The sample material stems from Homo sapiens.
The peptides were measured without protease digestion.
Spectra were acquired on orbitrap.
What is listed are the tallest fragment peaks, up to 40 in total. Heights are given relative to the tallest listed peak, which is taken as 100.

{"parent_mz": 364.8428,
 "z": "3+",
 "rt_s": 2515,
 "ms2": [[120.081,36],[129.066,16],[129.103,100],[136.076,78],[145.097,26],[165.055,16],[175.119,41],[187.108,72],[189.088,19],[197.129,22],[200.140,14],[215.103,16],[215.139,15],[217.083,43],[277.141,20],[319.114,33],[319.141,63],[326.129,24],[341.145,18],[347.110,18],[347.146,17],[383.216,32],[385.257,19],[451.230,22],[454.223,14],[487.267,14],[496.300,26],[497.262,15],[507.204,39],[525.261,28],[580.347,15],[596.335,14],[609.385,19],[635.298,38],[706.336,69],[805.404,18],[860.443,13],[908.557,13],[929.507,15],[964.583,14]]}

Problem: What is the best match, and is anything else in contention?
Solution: ATDVAKGMHY, almost certain, 99%

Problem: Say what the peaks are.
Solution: imm Y = 136.076, a2 = 145.097, y2 = 319.141, int GMH = 326.129, int KGMH = 454.223, y4 = 507.204, y5 = 635.298, y6 = 706.336, y7 = 805.404

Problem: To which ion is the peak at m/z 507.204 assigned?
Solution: mz=507.204; ion=y4; description=the last 4 residues (GMHY), charge 1+

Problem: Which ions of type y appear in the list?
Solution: y2, y4, y5, y6 and y7.

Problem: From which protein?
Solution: Mitogen-activated protein kinase kinase kinase 20 (MAP3K20, Q9NYL2), residues 111 to 120.

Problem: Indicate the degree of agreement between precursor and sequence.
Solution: Compared with the calculated m/z (364.8429), the error amounts to -0.4 ppm.